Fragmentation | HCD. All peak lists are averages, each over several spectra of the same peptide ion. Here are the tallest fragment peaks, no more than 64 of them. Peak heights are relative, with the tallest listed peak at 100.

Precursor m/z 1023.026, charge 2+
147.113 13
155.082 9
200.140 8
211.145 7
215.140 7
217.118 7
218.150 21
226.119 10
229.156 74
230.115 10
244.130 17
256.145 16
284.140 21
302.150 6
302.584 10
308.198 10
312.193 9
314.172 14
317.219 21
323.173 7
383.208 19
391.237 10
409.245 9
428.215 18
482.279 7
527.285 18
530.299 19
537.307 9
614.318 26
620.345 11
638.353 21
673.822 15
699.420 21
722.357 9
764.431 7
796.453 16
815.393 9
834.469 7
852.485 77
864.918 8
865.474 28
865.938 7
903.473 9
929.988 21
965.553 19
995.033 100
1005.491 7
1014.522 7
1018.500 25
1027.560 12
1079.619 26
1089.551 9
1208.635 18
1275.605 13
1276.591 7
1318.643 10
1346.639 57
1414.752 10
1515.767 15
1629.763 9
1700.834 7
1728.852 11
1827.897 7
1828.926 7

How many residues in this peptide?
Residue count: 18.

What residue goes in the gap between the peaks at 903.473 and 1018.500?
Spacing 115.027 -> aspartate (D), residue mass 115.027.

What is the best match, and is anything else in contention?
ADLANRYVDEQAPWVVAK, 99%

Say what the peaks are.
147.113 y1, 200.140 y2-H2O, 218.150 y2, 317.219 y3, 383.208 internal PWV, 482.279 internal PWVV, 673.822 b12++, 699.420 y6, 722.357 b13++, 815.393 b14++, 864.918 b15++, 903.473 b8, 929.988 y16++, 1014.522 precursor-NH3++, 1018.500 b9, 1027.560 y9, 1275.605 b11, 1276.591 b11 isotope, 1318.643 a12, 1346.639 b12, 1629.763 b14, 1700.834 a15, 1728.852 b15, 1827.897 b16, 1828.926 b16 isotope

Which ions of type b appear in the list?
b8, b9, b11, b12, b13, b14, b15 and b16.

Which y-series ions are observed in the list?
y1, y2, y3, y6, y9 and y16.